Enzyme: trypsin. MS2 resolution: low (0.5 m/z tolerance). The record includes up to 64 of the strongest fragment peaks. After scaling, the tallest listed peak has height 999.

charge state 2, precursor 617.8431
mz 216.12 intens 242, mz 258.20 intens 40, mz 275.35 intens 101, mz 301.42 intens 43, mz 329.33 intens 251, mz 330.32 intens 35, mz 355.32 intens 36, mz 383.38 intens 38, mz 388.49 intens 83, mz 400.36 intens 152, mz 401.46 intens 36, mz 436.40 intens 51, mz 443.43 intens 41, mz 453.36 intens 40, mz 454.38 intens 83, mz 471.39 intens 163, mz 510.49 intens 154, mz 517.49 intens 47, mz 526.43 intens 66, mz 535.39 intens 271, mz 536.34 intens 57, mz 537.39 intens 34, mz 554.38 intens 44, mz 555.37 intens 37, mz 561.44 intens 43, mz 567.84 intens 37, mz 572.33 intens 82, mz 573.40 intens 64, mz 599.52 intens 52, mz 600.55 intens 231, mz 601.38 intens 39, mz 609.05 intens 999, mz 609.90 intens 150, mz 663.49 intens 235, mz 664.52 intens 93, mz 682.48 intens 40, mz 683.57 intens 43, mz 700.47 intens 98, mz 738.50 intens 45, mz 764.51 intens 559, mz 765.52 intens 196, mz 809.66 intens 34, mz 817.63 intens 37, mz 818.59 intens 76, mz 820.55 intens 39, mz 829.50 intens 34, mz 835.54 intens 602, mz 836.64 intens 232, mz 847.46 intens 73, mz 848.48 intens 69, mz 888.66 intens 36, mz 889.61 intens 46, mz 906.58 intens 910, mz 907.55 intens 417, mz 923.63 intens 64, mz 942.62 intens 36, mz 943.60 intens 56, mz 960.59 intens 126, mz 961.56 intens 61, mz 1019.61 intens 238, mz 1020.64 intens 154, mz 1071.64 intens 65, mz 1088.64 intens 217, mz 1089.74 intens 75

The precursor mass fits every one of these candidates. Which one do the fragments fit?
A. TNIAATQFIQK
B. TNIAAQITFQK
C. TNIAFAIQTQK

A = TNIAATQFIQK. In terms of matched b and y ions, the counts are 19 for A, 14 for B and 11 for C.

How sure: very strong
Assigned peaks: 216.12 (b2); 258.20 (y2-NH3); 275.35 (y2); 329.33 (b3); 388.49 (y3); 400.36 (b4); 401.46 (b4 iso1); 453.36 (b5-H2O); 471.39 (b5); 510.49 (y9 2+); 535.39 (y4); 536.34 (y4 iso1); 554.38 (b6-H2O); 572.33 (b6); 609.05 (precursor-H2O 2+); 663.49 (y5); 664.52 (y5 iso1); 682.48 (b7-H2O); 700.47 (b7); 764.51 (y6); 765.52 (y6 iso1); 817.63 (y7-H2O); 818.59 (y7-NH3); 829.50 (b8-H2O); 835.54 (y7); 836.64 (y7 iso1); 847.46 (b8); 888.66 (y8-H2O); 889.61 (y8-NH3); 906.58 (y8); 907.55 (y8 iso1); 942.62 (b9-H2O); 943.60 (b9-NH3); 960.59 (b9); 961.56 (b9 iso1); 1019.61 (y9); 1020.64 (y9 iso1); 1071.64 (b10-NH3); 1088.64 (b10); 1089.74 (b10 iso1)